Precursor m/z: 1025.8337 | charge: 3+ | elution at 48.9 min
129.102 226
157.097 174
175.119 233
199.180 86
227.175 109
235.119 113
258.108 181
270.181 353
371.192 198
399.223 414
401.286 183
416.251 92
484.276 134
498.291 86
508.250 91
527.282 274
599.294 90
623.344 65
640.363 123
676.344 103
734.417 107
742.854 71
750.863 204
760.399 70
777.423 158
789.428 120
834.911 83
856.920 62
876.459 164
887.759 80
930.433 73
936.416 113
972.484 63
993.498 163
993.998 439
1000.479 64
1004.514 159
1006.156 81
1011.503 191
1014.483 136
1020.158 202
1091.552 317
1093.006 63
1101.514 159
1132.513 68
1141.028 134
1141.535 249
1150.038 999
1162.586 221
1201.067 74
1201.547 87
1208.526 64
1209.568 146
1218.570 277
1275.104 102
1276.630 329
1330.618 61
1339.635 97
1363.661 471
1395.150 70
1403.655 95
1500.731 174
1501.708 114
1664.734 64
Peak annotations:
- y1+ +R, 175.119
- y3+ +II, 401.286
- y5+ +C[Carbamidomethyl]D, 676.344
- y6+ +L, 789.428
- y7+ +S, 876.459
- y8+ +Q, 1004.514
- y9+ +S, 1091.552
- y10+ +A, 1162.586
- y11+ +N, 1276.630
- y12+ +S, 1363.661
- y13+ +H, 1500.731
- y13++, 750.863
- y19++, 1101.514
- y20++ +P, 1150.038
- y21++ +H, 1218.570
- y22++ +I, 1275.104
- y24++ +EQ, 1403.655
- b1+ +[Carbamyl]-L, 157.097
- b2+ +I, 270.181
- b3+ +E, 399.223
- b4+ +Q, 527.282
- b5+ +I, 640.363
- b6+ +H, 777.423
- b14++, 856.920
- y19-NH3++, 1093.006
- y20-H2O++, 1141.028
- y20-NH3++, 1141.535
- y21-H2O++, 1209.568
- y23-NH3++, 1330.618
- y24-NH3++, 1395.150
- b5-NH3+, 623.344
- b6-NH3+, 760.399
- a1+, 129.102
- precursor-NH3+++, 1020.158
- internal-II-CO, 199.180
- internal-II, 227.175
- internal-HP, 235.119
- internal-EQ, 258.108
- internal-IEQ, 371.192
- internal-IEQI, 484.276
- internal-EQIH, 508.250
Best match: [Carbamyl]-LIEQIHPSKDENQHSNASQSLC[Carbamidomethyl]DIIR - 0.99
Chemical formula: C127H207N41O46S | Theoretical neutral mass: 3074.4840 Da | Precursor mass error: -1.5 ppm | Matched intensity: 76% | Source protein: Serine/threonine-protein phosphatase 6 regulatory subunit 1 (PPP6R1, Q9UPN7) | Residues: 195-220 | Order taken from the database: S8-Q13, C22-D23

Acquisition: Taxon: Homo sapiens. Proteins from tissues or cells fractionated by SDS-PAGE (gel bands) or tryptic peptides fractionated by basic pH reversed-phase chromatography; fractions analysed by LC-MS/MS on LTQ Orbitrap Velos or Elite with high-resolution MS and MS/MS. For digestion, trypsin was used. How were the ions fragmented? By HCD.